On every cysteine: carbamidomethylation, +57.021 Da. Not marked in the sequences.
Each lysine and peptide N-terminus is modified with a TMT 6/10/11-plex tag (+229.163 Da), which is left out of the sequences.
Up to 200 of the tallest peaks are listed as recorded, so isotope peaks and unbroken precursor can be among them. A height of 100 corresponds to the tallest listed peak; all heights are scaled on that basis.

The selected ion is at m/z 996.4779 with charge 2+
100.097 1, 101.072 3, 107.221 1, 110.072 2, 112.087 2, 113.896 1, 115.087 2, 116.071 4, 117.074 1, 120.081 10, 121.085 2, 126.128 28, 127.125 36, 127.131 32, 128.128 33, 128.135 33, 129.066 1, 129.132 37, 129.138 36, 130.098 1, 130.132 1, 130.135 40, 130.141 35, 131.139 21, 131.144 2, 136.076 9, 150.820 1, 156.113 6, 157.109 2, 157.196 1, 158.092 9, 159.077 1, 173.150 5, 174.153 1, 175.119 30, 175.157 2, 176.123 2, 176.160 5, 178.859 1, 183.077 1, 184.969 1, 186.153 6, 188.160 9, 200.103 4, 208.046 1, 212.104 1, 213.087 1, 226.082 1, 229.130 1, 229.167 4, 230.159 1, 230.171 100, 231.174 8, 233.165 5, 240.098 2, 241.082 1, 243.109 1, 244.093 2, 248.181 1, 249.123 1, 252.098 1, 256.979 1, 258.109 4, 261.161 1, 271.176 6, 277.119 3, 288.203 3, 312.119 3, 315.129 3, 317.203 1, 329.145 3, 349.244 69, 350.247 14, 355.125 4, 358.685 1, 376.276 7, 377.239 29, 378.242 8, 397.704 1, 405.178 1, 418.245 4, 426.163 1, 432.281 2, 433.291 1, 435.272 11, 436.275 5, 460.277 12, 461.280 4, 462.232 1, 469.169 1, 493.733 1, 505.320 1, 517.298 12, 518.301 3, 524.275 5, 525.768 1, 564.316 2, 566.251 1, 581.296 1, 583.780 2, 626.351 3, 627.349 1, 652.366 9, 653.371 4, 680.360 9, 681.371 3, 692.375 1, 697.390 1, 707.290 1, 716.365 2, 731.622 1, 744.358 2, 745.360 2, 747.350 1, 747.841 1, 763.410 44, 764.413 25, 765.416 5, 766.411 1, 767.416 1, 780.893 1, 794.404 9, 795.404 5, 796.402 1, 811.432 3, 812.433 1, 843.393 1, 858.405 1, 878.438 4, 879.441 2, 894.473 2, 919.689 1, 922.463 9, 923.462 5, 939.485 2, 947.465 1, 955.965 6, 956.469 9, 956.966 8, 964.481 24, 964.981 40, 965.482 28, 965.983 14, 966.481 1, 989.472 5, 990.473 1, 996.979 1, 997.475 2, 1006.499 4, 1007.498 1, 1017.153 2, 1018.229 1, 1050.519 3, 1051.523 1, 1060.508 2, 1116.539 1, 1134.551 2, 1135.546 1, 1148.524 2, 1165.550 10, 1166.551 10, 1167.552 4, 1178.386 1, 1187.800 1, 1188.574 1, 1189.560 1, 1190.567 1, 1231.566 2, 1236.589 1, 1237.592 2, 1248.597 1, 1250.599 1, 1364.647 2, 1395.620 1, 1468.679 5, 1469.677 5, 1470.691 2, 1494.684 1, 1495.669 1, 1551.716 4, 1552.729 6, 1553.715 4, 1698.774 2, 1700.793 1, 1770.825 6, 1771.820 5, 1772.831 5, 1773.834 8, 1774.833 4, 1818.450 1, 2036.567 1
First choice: FM[Oxidation]GYNQQDAQEFLR - very high, 99%
Calculated monoisotopic mass: 1990.9410 Da
Precursor mass error: +0.1 ppm
Share of listed intensity explained: 81%
Bonds covered: 13 of 13
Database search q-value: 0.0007
Stretches of unproven order: none
Interpreted peaks: 230.171 intact tag; 349.244 a1; 763.410 y6; 130.135 reporter ion; 964.981 precursor-CH4SO(2+)+i; 129.132 reporter ion; 127.125 reporter ion; 129.138 reporter ion; 130.141 reporter ion; 128.135 reporter ion; 128.128 reporter ion; 127.131 reporter ion; 175.119 y1; 377.239 b1; 126.128 reporter ion; 965.482 precursor-CH4SO(2+)+2i; 764.413 y6+i; 964.481 precursor-CH4SO(2+); 131.139 reporter ion; 350.247 a1+i; 965.983 precursor-CH4SO(2+)+3i; 517.298 b3-CH4SO; 460.277 b2-CH4SO; 435.272 y3; 1166.551 b8-CH4SO+i; 1165.550 b8-CH4SO; 120.081 Imm-F; 136.076 Imm-Y; 158.092 y1-NH3; 794.404 b5-CH4SO; 680.360 b4-CH4SO; 922.463 b6-CH4SO; 378.242 b1+i; 231.174 intact tag+i; 271.176 y2-NH3; 1552.729 y13-CH4SO+i; 1468.679 y12; 923.462 b6-CH4SO+i; 1469.677 y12+i; 436.275 y3+i; 795.404 b5-CH4SO+i; 989.472 y8-NH3; 765.416 y6+2i; 524.275 b2; 418.245 y3-NH3; 878.438 y7; 1167.552 b8-CH4SO+2i; 461.280 b2-CH4SO+i; 1551.716 y13-CH4SO; 1006.499 y8; 329.145 int. AQE; 288.203 y2; 101.072 Imm-Q; 315.129 int. QDA; 1050.519 b7-CH4SO; 518.301 b3-CH4SO+i; 112.087 Imm-R-NH3; 879.441 y7+i; 564.316 y4; 157.109 y1-H2O; 176.123 y1+i; 131.144 reporter ion; 1231.566 y10-NH3; 716.365 a4; 744.358 b4; 1364.647 b10-CH4SO; 1134.551 y9; 1470.691 y12+2i; 1237.592 b9-CH4SO+i; 121.085 Imm-F+i; 692.375 y5; 858.405 b5; 581.296 b3; 405.178 int. QEF; 1007.498 y8+i; 1051.523 b7-CH4SO+i; 1248.597 y10; 1236.589 b9-CH4SO; 990.473 y8-NH3+i; 1135.546 y9+i; 1116.539 y9-H2O; 796.402 b5-CH4SO+2i; 130.132 reporter ion

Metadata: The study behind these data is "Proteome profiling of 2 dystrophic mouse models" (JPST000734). Species sampled: Mus musculus. Experimental condition: strain: C57BL/6 background; material: tibialis anterior muscle; health: mixed: healthy and Duchenne muscular dystrophy models; time: 16 weeks of age; multiplexed genotypes: wild type, mdx, mdx52 (3 mice each); fraction: IEF fraction 41. The sample was digested using trypsin. Instrument and fragmentation method: Q Exactive, HCD.